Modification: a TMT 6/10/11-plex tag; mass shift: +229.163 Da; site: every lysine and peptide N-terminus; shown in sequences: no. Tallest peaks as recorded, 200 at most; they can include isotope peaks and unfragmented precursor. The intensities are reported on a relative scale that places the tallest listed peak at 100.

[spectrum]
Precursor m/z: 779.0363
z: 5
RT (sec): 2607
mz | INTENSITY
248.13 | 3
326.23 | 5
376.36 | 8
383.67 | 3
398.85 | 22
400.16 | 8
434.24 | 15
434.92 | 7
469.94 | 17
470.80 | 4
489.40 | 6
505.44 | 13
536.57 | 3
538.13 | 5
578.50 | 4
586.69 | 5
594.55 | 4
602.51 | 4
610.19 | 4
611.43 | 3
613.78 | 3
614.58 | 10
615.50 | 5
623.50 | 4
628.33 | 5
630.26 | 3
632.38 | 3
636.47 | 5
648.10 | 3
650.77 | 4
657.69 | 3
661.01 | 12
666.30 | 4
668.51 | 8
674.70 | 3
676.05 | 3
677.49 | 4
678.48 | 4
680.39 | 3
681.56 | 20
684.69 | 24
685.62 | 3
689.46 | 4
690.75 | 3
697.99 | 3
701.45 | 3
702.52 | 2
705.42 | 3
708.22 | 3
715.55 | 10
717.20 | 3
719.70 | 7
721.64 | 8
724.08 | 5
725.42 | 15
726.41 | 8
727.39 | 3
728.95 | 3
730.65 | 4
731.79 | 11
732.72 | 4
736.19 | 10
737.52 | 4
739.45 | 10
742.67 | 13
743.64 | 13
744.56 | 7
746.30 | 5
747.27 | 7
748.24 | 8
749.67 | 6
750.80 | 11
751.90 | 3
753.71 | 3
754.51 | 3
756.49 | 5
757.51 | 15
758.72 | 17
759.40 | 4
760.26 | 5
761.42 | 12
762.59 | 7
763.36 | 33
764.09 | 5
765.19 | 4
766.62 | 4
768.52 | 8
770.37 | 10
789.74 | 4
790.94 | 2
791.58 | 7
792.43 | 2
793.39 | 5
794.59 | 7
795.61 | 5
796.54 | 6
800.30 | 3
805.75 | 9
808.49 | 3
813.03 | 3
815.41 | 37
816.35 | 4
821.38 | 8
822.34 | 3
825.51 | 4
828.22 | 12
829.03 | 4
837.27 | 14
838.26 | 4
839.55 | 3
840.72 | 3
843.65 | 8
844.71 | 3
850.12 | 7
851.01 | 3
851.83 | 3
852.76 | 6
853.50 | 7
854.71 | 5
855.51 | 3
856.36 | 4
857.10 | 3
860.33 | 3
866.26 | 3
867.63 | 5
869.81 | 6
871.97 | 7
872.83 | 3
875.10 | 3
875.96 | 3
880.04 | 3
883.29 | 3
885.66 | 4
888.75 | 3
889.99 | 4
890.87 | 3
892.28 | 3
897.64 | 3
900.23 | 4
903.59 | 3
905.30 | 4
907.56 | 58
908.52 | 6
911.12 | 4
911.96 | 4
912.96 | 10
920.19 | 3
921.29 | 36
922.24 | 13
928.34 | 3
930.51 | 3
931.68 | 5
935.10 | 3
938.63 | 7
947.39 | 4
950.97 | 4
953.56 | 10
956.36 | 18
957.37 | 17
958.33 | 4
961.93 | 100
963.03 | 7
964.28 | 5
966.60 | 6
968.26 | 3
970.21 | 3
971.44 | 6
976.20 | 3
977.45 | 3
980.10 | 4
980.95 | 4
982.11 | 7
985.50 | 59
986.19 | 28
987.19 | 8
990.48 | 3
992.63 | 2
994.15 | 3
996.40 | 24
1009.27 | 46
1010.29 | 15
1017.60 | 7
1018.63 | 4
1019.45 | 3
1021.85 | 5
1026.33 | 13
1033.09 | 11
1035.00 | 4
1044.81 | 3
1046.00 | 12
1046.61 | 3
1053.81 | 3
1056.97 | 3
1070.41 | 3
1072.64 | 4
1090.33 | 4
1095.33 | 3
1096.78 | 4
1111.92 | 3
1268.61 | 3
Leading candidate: GIPLDAAAAYYLPR[Dimethyl]HLAPNPTYPHLYPPYLIR, 80%
Peak labels:
| m/z | ion |
|---|---|
| 398.85 | b6++ |
| 400.16 | b2+ |
| 505.44 | b9++ |
| 661.01 | b16+++ or y5+ |
| 684.69 | b17+++ |
| 721.64 | y18+++ |
| 725.42 | b5+ |
| 726.41 | b5+ M+1 |
| 815.41 | y20+++ or y13++ |
| 907.56 | b23+++ or y22+++ |
| 921.29 | y7+ |
| 922.24 | y7+ M+1 |
| 956.36 | y16++ |
| 961.93 | y23+++ |
| 985.50 | y24+++ |
| 1009.27 | b9+ or y25+++ |
| 1026.33 | b17++ |
| 1268.61 | y10+ |

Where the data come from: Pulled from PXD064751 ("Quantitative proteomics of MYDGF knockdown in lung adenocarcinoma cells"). The sample was taken from Homo sapiens. Protein in TEABC, TCEP reduction, MMTS alkylation, trypsin digestion, TMT 6-plex labelling and pooling; SCX fractionation then nano reversed-phase C18 LC-MS/MS on an Orbitrap Fusion Lumos. For digestion, trypsin was used. Acquisition: CID on Orbitrap Fusion Lumos. MS2 resolution: low (0.5 m/z tolerance).